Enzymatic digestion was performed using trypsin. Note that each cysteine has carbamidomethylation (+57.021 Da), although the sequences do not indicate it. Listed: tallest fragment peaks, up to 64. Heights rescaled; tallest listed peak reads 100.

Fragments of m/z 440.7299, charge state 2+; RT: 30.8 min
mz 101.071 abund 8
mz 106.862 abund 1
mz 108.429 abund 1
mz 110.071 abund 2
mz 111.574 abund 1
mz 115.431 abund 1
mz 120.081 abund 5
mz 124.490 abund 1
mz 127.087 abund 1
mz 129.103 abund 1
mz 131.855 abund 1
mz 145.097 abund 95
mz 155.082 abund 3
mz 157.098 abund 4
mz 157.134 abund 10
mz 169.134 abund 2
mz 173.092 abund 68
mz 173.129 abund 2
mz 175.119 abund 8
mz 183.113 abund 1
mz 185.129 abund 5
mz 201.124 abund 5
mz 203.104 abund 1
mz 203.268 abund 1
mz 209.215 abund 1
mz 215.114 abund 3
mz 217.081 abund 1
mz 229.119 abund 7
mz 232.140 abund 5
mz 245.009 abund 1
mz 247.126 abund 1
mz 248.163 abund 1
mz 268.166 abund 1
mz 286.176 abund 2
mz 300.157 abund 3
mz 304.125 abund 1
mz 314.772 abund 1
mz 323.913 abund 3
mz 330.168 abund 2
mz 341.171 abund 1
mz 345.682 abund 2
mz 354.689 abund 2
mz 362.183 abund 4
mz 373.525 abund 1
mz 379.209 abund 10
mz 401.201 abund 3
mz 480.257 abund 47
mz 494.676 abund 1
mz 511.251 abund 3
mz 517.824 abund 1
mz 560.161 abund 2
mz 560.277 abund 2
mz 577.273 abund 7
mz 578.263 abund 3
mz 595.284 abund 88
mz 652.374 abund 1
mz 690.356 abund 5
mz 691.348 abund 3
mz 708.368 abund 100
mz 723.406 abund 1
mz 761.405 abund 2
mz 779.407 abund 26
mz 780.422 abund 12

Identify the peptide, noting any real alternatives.
TALDTFGR
Reliability: 99%

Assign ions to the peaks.
120.081 (Imm-F); 145.097 (a2); 155.082 (b2-H2O); 157.134 (AL-CO internal); 173.092 (b2); 175.119 (y1); 185.129 (AL internal); 201.124 (LD-CO internal); 215.114 (y2-NH3); 217.081 (DT internal); 229.119 (LD internal); 232.140 (y2); 268.166 (b3-H2O); 286.176 (b3); 300.157 (ALD internal); 330.168 (LDT internal); 345.682 (y6-H2O++); 354.689 (y6++); 362.183 (y3-NH3); 379.209 (y3); 401.201 (b4); 480.257 (y4); 577.273 (y5-H2O); 578.263 (y5-NH3); 595.284 (y5); 690.356 (y6-H2O); 691.348 (y6-NH3); 708.368 (y6); 779.407 (y7)

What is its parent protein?
Peroxisomal multifunctional enzyme type 2 (Hsd17b4, P51660), residues 85 to 92.

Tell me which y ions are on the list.
y1, y2, y3, y4, y5, y6 and y7.

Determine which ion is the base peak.
mz=708.368; ion=y6; description=the last 6 residues (LDTFGR), charge 1+